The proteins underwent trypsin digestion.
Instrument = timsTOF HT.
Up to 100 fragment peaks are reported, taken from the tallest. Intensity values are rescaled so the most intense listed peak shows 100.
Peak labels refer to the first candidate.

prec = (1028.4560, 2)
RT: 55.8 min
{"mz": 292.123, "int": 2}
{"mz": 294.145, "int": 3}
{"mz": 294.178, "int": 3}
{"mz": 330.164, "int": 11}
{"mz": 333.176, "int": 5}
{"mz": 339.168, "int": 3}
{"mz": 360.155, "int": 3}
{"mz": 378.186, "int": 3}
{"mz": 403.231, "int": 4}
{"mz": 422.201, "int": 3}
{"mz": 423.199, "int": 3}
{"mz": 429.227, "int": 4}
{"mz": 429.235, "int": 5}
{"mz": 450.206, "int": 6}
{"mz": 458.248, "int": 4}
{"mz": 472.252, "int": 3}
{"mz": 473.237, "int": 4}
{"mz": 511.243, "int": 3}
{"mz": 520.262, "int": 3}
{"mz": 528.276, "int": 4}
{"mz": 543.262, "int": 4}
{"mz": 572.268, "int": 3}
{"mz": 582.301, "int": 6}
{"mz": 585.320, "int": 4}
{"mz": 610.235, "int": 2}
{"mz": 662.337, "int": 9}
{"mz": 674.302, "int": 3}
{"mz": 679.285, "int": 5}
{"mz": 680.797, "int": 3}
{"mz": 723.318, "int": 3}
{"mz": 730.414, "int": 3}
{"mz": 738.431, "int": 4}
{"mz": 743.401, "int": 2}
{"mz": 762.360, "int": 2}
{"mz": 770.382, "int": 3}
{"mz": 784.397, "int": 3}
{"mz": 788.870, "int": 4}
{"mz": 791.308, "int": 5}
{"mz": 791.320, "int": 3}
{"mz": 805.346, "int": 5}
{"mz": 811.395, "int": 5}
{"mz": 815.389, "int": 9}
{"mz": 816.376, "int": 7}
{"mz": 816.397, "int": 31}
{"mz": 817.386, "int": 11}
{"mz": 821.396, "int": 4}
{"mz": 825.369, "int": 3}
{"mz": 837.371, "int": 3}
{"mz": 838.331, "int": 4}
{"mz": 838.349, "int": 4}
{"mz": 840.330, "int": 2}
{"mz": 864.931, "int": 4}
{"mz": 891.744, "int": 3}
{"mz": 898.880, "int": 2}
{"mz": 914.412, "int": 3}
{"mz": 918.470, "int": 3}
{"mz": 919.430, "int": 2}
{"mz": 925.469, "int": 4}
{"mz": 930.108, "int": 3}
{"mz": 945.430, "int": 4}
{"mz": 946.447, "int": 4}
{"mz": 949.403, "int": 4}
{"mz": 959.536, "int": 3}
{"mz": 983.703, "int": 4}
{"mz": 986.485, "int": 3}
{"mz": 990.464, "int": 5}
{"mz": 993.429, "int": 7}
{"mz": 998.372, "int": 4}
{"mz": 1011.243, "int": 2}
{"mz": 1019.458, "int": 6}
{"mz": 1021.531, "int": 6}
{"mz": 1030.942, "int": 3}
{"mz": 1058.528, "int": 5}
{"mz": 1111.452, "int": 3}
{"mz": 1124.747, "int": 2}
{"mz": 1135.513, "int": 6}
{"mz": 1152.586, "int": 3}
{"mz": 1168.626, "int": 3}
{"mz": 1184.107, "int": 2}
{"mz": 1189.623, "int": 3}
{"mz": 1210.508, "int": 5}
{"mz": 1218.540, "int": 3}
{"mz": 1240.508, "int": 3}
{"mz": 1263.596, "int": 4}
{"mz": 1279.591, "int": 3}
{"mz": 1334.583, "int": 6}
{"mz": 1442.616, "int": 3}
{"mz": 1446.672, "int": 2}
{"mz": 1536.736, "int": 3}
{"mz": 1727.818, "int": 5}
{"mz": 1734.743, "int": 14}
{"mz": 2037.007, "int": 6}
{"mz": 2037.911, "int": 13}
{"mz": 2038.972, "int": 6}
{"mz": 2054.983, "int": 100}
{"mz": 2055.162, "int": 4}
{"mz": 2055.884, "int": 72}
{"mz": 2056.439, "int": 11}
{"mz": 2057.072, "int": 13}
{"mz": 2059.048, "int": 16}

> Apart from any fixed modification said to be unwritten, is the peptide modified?
Yes, specifically carbamidomethylation on C5 and carbamidomethylation on C8.

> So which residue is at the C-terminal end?
That is lysine (K).

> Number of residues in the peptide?
Number of residues: 16.

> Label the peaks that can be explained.
294.145: a3; 294.178: y2; 422.201: a4; 450.206: b4; 572.268: y4; 610.235: b5; 723.318: b6; 816.397: y6; 838.331: b7; 945.430: y7; 949.403: y14++; 998.372: b8; 1019.458: prec-H2O++; 1058.528: y8; 1111.452: b9; 1218.540: y9; 1240.508: b10; 1446.672: y11; 1734.743: y13; 2055.884: prec

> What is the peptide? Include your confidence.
{"ASYQC(cam)LDC(cam)LEPFDYFK": "almost certain, 99%"}
Probable second peptide in the scan: GGGAYIC(cam)GEETALLESLEGK (2+), giving 333.176: y3; 662.337: y6; 679.285: b7; 959.536: y9